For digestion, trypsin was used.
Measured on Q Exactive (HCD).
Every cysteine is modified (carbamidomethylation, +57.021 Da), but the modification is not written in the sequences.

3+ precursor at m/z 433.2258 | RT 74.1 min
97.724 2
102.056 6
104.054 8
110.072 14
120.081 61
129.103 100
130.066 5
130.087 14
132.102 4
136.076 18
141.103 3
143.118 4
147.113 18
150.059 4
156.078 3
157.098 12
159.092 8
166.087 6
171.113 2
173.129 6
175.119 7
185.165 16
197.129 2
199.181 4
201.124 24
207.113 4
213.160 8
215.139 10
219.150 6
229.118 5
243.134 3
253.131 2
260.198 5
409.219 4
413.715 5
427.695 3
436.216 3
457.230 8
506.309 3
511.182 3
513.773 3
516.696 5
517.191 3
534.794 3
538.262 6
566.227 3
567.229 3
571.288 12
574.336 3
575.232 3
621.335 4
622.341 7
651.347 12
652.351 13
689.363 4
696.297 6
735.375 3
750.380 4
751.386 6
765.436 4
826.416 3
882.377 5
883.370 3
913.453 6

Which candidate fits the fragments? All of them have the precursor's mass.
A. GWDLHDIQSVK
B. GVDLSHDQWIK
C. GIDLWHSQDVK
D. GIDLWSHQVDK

Candidate B. Matching b and y ions: 1 for A, 11 for B, 2 for C and 2 for D.

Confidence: 99%
Fragment assignments: Imm-H at 110.072; a2 at 129.103; y1-NH3 at 130.087; y1 at 147.113; b2 at 157.098; Imm-W at 159.092; y2 at 260.198; y6++ at 413.715; y7++ at 457.230; y8++ at 513.773; int(HDQW) at 567.229; y9++ at 571.288; y4 at 574.336; y5 at 689.363; y6 at 826.416; y7 at 913.453